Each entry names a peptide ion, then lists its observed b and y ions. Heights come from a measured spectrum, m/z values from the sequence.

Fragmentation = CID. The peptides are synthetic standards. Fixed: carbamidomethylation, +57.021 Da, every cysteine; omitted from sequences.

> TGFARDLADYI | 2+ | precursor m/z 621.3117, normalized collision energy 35
295.165 : 17 y2,
306.145 : 1 b3,
410.192 : 4 y3,
416.719 : 1 b8^2,
433.224 : 4 y7^2,
474.233 : 15 b9^2,
481.229 : 4 y4,
533.283 : 16 b5,
542.277 : 58 y9^2,
555.764 : 100 b10^2,
570.788 : 2 y10^2,
594.313 : 5 y5,
648.310 : 2 b6,
709.340 : 2 y6,
761.394 : 16 b7,
832.431 : 24 b8,
865.441 : 3 y7,
936.479 : 4 y8,
947.458 : 45 b9,
1110.521 : 13 b10

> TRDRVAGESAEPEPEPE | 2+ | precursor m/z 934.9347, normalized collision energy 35
373.183 : 6 b3,
374.156 : 2 y3,
443.230 : 2 b8^2,
471.209 : 9 y4,
522.265 : 2 b10^2,
586.786 : 13 b11^2,
600.251 : 1 y5,
628.353 : 1 b5,
635.313 : 3 b12^2,
697.304 : 19 y6,
699.834 : 51 b13^2,
748.360 : 5 b14^2,
748.847 : 4 y14^2,
756.411 : 3 b7,
806.360 : 2 y15^2,
812.882 : 100 b15^2,
826.346 : 2 y7,
861.408 : 15 b16^2,
885.454 : 13 b8,
897.384 : 3 y8,
984.416 : 11 y9,
1043.523 : 4 b10,
1113.458 : 2 y10,
1172.565 : 20 b11,
1340.585 : 1 y13,
1398.661 : 6 b13,
1496.686 : 14 y14,
1611.713 : 2 y15

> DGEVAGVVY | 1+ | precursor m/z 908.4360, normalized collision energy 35
401.167 : 1 b4,
437.239 : 1 y4,
472.204 : 5 b5,
508.277 : 5 y5,
529.225 : 5 b6,
607.345 : 2 y6,
628.294 : 87 b7,
727.362 : 100 b8,
793.409 : 5 y8

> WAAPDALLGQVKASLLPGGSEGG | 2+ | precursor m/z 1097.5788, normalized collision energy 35
329.161 : 1 b3,
406.157 : 1 y5,
541.241 : 2 b5,
560.231 : 92 y7,
612.278 : 1 b6,
673.315 : 21 y8,
725.362 : 4 b7,
735.402 : 1 y16^2,
761.425 : 2 b15^2,
786.399 : 3 y9,
827.462 : 3 y18^2,
838.446 : 7 b8,
866.493 : 2 b17^2,
873.431 : 3 y10,
895.467 : 3 b9,
923.515 : 4 b19^2,
933.502 : 23 y20^2,
944.468 : 4 y11,
967.031 : 3 b20^2,
969.021 : 11 y21^2,
1004.539 : 6 y22^2,
1023.526 : 9 b10,
1031.552 : 5 b21^2,
1060.063 : 10 b22^2,
1072.563 : 19 y12,
1122.594 : 11 b11,
1171.632 : 7 y13,
1250.689 : 5 b12,
1299.690 : 4 y14,
1321.726 : 5 b13,
1356.712 : 24 y15,
1408.758 : 5 b14,
1469.796 : 10 y16,
1521.842 : 18 b15,
1582.880 : 3 y17,
1634.927 : 100 b16,
1653.917 : 5 y18,
1865.997 : 2 y20